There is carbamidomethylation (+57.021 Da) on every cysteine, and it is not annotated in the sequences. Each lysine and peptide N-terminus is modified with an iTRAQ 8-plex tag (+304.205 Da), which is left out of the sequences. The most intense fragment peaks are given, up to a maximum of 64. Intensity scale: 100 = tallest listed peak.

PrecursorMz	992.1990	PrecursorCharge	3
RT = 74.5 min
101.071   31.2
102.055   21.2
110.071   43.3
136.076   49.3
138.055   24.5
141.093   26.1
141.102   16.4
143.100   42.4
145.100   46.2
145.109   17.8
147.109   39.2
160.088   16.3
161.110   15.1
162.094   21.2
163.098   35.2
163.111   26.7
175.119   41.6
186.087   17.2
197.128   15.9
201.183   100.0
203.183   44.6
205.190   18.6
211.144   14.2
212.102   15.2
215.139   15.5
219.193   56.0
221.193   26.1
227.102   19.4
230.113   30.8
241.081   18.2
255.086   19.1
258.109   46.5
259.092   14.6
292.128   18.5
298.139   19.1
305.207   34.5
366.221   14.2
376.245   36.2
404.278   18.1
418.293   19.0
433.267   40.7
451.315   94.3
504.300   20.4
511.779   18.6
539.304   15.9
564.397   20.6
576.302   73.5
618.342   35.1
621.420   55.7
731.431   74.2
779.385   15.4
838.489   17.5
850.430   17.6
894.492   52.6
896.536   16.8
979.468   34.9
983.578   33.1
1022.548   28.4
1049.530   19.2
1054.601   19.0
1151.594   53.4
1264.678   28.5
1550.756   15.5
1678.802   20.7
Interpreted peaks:
451.315  y1 +K
564.397  y2 +L
621.420  y3 +G
896.536  y5 +FQ
983.578  y6 +S
1054.601  y7 +A
376.245  b1 +A
504.300  b2 +Q
618.342  b3 +N
731.431  b4 +L
894.492  b5 +Y
1022.548  b6 +Q
1151.594  b7 +E
1264.678  b8 +L
101.071  imm Q
102.055  imm E
136.076  imm Y
Plausible peptides: {"AQNLYQELLTQEGQASFQGLK": 0.99}
Modified residues: only the fixed ones
Elemental formula: C118[13C]14H212N34[15N]2O41
Explained intensity: 34%
Bonds covered: 14 of 20
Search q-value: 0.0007
From protein: Apolipoprotein B-100 (APOB, P04114)
Protein positions: 4148-4168
Protein's organism: Homo sapiens
Neutral mass: 2973.575 Da

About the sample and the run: Taxon: Homo sapiens. Digestion was done with trypsin. Data acquired on Q Exactive.